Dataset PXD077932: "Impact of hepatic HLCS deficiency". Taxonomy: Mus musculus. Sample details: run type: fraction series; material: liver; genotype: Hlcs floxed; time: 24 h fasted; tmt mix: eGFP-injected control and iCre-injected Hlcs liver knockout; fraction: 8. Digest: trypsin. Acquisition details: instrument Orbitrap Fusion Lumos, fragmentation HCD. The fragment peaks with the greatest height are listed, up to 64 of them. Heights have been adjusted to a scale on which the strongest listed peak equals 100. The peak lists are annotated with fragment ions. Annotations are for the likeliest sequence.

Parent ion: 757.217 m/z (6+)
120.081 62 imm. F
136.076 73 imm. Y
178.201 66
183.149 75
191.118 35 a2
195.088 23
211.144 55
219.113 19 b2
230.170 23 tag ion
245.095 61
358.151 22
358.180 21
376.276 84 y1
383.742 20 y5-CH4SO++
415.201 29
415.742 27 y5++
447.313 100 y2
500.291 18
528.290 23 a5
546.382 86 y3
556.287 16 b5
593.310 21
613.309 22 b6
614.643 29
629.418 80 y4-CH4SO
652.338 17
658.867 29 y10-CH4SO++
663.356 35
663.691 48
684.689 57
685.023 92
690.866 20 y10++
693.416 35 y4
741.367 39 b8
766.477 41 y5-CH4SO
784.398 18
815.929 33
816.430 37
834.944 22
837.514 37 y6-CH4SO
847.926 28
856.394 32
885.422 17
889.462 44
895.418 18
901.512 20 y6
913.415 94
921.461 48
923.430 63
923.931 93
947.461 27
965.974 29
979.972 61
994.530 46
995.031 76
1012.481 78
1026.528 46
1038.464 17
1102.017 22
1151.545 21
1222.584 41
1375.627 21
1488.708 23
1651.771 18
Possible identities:
1. AFVTHGGANGLYEAIHHGIPMIGIPLFSEQHDNIAHM[Oxidation]VAK[TMT6plex] (90%)
Bond coverage: 11 of 39
Precursor neutral mass: 4537.258 Da
Stretches of unproven order: A1-F2, V3-H5, G7-A8, N9-Q30, H31-I34